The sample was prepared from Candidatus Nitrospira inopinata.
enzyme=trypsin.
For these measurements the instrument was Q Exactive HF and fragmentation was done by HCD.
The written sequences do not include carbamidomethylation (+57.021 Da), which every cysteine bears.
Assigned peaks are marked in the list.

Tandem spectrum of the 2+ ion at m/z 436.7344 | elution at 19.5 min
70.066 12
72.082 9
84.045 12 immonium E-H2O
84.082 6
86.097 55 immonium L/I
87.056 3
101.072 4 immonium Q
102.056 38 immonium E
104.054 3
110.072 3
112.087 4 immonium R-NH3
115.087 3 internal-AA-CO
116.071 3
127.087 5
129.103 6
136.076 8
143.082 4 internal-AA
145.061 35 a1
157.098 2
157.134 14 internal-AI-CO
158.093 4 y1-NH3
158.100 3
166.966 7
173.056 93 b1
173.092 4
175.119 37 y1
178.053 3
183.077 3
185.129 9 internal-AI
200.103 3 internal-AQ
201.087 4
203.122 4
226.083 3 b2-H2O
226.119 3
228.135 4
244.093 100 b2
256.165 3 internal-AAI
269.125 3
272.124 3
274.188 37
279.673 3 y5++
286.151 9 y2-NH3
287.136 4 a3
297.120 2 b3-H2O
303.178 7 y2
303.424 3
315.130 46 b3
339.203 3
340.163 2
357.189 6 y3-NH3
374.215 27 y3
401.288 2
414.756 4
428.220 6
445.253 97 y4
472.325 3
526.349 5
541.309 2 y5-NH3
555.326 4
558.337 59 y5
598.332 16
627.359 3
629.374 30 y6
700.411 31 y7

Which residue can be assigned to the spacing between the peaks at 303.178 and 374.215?
Gap 71.037: alanine (A), residue mass 71.037.

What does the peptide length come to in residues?
Its length is 8 residues.

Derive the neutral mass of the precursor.
Multiplying (m/z − 1.00728) by 2 gives a neutral mass of 871.454 Da.

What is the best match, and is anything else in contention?
(+43.01)-EAAIAAQR
Probability: 90%
Could also be: none

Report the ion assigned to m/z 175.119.
Ion y1 is the peak at m/z 175.119: the last residue (R), charge 1+.

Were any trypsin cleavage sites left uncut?
It has none.